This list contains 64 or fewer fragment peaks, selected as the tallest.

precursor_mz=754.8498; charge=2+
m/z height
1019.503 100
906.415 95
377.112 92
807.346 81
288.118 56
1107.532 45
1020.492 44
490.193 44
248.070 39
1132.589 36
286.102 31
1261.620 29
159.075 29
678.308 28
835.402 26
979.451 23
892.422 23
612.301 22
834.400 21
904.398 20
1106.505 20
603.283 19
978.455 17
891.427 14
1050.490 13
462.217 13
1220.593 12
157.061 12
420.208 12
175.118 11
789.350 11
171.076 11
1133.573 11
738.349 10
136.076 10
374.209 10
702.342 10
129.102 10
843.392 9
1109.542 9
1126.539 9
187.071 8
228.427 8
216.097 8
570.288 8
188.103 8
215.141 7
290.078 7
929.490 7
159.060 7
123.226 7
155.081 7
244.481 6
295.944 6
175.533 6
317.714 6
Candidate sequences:
* SC(cam)EILVETDASER - 0.99
Chemical formula: C60H101N17O26S | Theoretical neutral mass: 1507.6824 Da | Matched intensity: 56% | Backbone bonds with an ion: 7 of 12 | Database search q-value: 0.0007 | Source protein: Cd300 molecule-like family member E (Cd300le, F1M9Z5) | Residues: 61-73 | Neutral mass: 1507.685 Da
Matched peaks: 159.08 (AS internal), 175.12 (y1), 187.07 (DA internal), 248.07 (b2), 288.12 (TDA internal), 290.08 (C(cam)E internal), 377.11 (b3), 490.19 (b4), 603.28 (b5), 678.31 (y6), 702.34 (b6), 789.35 (y7-H2O), 807.35 (y7), 906.42 (y8), 1019.50 (y9), 1132.59 (y10), 1261.62 (y11)

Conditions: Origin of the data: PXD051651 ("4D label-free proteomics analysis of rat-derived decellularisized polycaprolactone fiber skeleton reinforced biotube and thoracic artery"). This one is from Rattus norvegicus. Sample details: material: decellularized polycaprolactone fiber reinforced biotube. Proteolytic enzyme: trypsin. How were the spectra acquired? On Orbitrap Fusion, using HCD.